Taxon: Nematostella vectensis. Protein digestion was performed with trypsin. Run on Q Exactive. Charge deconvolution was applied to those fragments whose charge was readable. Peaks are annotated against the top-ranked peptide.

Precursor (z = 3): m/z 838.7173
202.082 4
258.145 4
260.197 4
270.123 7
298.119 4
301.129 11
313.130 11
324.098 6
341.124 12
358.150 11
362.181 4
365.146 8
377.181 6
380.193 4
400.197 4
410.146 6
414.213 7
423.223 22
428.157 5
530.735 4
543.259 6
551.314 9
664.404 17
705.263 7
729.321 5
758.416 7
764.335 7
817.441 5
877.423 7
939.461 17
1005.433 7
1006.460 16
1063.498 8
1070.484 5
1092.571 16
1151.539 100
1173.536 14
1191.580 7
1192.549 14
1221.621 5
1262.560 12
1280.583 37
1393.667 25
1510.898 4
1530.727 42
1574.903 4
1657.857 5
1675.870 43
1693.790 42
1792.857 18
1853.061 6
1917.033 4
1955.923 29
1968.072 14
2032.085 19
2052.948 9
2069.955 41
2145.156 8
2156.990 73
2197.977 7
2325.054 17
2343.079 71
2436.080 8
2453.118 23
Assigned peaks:
* 423.223 = y3 +FEK
* 551.314 = y4 +K
* 664.404 = y5 +L
* 939.461 = y7 +C[Carbamidomethyl]D
* 1151.539 = y9 +PD
* 1280.583 = y10 +E
* 1393.667 = y11 +I
* 1530.727 = y12 +H
* 1693.790 = y13 +Y
* 1792.857 = y14 +V
* 1955.923 = y15 +Y
* 2069.955 = y16 +N
* 2156.990 = y17 +S
* 2343.079 = y18 +W
* 358.150 = b2 +[Carbamyl]-QW
* 258.145 = y2-H2O
* 2052.948 = y16-NH3
* 1070.484 = y17-NH3++
* 2325.054 = y18-H2O
* 341.124 = b2-NH3
* 428.157 = b3-NH3
* 705.263 = b5-NH3
* 202.082 = internal-SN
* 301.129 = internal-YH
* 362.181 = internal-HIE-H2O
* 365.146 = internal-SNY
* 377.181 = internal-NYV
* 380.193 = internal-HIE
* 400.197 = internal-VYH
* 414.213 = internal-YHI
* 543.259 = internal-YHIE
* 729.321 = internal-PDC[Carbamidomethyl]DLK
Likeliest peptide: [Carbamyl]-QWSNYVYHIEPDC[Carbamidomethyl]DLKFEK
Assignment confidence: 65%
Close rivals: something unlisted (confidence 35%)